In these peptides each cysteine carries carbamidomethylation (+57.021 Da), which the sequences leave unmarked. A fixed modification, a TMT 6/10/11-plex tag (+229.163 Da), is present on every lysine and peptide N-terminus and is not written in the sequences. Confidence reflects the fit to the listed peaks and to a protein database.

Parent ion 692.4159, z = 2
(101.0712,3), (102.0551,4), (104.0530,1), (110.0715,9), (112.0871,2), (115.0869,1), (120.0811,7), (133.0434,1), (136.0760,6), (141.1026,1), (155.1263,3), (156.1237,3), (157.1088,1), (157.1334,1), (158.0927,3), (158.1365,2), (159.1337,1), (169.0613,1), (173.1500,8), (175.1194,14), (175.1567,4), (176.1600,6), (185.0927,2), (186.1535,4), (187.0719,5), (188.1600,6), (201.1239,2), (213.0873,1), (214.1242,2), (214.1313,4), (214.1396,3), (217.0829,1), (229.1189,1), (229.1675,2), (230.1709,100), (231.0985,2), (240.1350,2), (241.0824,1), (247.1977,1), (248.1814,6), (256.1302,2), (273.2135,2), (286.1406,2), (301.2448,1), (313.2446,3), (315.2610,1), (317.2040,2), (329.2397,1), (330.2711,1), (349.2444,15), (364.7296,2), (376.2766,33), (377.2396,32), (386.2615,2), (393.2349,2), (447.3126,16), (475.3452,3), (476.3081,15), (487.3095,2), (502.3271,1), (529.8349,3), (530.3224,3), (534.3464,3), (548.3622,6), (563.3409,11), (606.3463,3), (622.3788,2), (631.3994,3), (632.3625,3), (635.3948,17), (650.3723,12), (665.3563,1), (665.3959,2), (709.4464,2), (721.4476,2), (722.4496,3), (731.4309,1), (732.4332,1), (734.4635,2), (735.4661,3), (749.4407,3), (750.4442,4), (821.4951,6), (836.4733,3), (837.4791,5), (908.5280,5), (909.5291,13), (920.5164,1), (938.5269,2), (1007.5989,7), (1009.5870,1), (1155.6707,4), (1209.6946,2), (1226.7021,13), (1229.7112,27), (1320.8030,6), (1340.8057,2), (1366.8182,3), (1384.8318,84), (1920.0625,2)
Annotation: 120.0811 = immonium F | 230.1709 = intact tag | 349.2444 = a1 | 376.2766 = y1 | 377.2396 = b1 | 447.3126 = y2 | 476.3081 = b2 | 548.3622 = y3 | 563.3409 = b3 | 622.3788 = a4 | 632.3625 = b4-H2O | 635.3948 = y4 | 650.3723 = b4 | 721.4476 = a5 | 731.4309 = b5-H2O | 734.4635 = y5 | 749.4407 = b5 | 821.4951 = y6 | 836.4733 = b6 | 908.5280 = y7 | 1007.5989 = y8
Leading candidate: FVSSVSTAK
Probability correct: 99%
PTMs: only the fixed ones
Elemental formula: C57[13C]8H108N12[15N]2O18
Theoretical neutral mass: 1382.8175 Da
Precursor mass error: -0.2 ppm
Matched intensity: 46%
Bonds covered: 8 of 8
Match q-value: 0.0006
Order not shown by the fragments: none

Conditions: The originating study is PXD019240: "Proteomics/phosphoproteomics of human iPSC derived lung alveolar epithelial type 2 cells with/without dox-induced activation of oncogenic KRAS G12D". Organism of origin: Homo sapiens. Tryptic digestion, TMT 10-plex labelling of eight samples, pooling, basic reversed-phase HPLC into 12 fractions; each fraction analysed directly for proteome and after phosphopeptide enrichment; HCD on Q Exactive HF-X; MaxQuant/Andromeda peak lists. Experimental condition: strain: iPSC line with NKX2-1 GFP and SFTPC tdTomato reporters; material: iPSC-derived alveolar epithelial type 2 cells; genotype: doxycycline-inducible KRAS G12D in AAVS1; extract: whole proteome; tmt mix: doxycycline vs vehicle. The digest was prepared with trypsin. What were the spectra measured on? Q Exactive HF-X. The peak lists were processed by MaxQuant, which moves fragments of known charge to their 1+ m/z.